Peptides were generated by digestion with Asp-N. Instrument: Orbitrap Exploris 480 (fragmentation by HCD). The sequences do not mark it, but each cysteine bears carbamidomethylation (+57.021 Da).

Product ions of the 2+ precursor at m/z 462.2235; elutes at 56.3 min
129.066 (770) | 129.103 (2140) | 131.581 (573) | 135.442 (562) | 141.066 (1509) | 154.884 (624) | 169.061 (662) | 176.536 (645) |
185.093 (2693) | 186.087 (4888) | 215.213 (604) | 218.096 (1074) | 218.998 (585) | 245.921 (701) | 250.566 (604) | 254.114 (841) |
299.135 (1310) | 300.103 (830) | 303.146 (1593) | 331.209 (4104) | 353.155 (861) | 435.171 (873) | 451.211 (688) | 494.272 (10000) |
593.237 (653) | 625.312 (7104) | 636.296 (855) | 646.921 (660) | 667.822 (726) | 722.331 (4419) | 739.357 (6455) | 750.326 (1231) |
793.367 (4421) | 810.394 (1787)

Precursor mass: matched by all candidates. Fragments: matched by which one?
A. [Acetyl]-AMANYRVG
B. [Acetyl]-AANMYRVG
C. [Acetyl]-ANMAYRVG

B: [Acetyl]-AANMYRVG. b and y ions that find a matching peak: 4 for A, 8 for B and 4 for C.

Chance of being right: 99%
Peak labels: {"y4": 494.272, "y5": 625.312, "y6": 739.357, "int(AN)": 186.087, "y7-NH3": 793.367, "y6-NH3": 722.331, "y3": 331.209, "b2": 185.093, "y7": 810.394, "b3": 299.135, "int(MYR)": 451.211, "b5": 593.237}